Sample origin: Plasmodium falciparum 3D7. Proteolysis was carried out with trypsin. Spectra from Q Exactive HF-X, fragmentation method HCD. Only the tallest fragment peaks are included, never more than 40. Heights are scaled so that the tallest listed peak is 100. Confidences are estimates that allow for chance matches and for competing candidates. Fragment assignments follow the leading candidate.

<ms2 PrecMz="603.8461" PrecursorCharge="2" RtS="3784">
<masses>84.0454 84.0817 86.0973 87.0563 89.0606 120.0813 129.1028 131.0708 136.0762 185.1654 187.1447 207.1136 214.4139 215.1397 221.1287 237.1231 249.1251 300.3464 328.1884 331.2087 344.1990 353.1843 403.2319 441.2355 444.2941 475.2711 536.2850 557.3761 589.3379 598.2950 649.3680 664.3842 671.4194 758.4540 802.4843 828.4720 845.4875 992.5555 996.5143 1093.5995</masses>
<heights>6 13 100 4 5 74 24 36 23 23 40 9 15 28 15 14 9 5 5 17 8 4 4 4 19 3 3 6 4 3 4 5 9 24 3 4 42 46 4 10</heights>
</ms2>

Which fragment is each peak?
331.2087: y3, 444.2941: y4, 557.3761: y5, 671.4194: y6, 758.4540: y7, 845.4875: y8, 992.5555: y9, 1093.5995: y10, 215.1397: b2, 344.1990: b3-H2O, 187.1447: a2, 221.1287: internal TF-CO, 249.1251: internal TF, 86.0973: immonium L/I, 87.0563: immonium N, 120.0813: immonium F

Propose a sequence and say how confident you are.
LTFSSNIIGVR, probability 0.99

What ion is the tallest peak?
m/z 86.0973 corresponds to immonium L/I, i.e. the immonium ion of leucine or isoleucine.

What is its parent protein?
Autophagy-related protein 18 (PF3D7_1012900, Q8IJR6), residues 97 to 107.

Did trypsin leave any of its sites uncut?
No site was missed.